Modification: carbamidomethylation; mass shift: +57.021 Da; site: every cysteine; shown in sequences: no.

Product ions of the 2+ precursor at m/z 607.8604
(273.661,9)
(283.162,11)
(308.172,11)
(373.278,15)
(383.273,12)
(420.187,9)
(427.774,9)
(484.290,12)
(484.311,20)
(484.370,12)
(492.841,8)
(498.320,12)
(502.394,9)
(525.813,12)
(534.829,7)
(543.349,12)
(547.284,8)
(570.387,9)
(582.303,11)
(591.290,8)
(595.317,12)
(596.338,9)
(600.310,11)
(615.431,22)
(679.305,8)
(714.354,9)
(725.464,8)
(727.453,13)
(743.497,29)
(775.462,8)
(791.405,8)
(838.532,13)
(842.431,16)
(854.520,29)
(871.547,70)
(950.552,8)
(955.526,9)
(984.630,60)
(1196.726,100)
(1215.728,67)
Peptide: ETLQQNKILK, almost certain
PTMs: none; Backbone bonds with an ion: 8 of 9; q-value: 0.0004; Order taken from the database: L9-K10
Identified fragments: 373.278 is y3 +ILK, 615.431 is y5 +NK, 743.497 is y6 +Q, 871.547 is y7 +Q, 984.630 is y8 +L, 543.349 is y9^2 +T, 600.310 is b5, 714.354 is b6 +N, 842.431 is b7 +K, 955.526 is b8 +I, 854.520 is y7-NH3, 484.311 is y8-NH3^2, 534.829 is y9-NH3^2, 582.303 is b5-H2O, 525.813 is b9-H2O^2, 484.290 is QNKI internal

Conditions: Taxonomy: Arabidopsis thaliana. The sample: material: seedlings; time: 10 days; extract: anti-GFP immunoprecipitation. The peptides result from digestion with trypsin. MS instrument: timsTOF Pro | fragmentation: CID.